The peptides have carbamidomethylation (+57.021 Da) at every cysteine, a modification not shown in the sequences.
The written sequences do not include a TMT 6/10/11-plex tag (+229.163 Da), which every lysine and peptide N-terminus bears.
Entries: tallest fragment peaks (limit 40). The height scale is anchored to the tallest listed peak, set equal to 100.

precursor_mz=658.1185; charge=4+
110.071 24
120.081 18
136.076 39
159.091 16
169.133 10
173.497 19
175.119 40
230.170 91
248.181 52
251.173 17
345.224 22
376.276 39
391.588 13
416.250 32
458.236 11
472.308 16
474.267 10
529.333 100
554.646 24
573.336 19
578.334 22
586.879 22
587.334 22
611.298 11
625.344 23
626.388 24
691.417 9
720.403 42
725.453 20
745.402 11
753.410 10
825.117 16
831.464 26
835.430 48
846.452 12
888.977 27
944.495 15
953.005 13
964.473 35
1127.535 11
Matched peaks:
ion	m/z
y1 +R	175.12
y4 +PGE	458.24
y6++ +KK	586.88
y6+++	391.59
y11++	831.46
y11+++	554.65
y12++ +D	888.98
y13++ +Q	953.01
b1 +W	416.25
b2 +L	529.33
b3 +P	626.39
b4 +V	725.45
y13-NH3++	944.50
imm W	159.09
whole tag	230.17
Top candidate: WLPVQDSGTEDKKPGER
Est. probability: 0.99
Mods: only the fixed ones
Formula: C108[13C]12H192N27[15N]3O35
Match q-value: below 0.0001
Stretches of unproven order: S7-D11, P14-E16

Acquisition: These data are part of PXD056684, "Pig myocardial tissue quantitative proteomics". The specimen is from Sus scrofa domesticus. Experimental condition: strain: Large White; material: myocardial tissue. Digestion was done with trypsin. Which instrument and fragmentation? Orbitrap Fusion and HCD.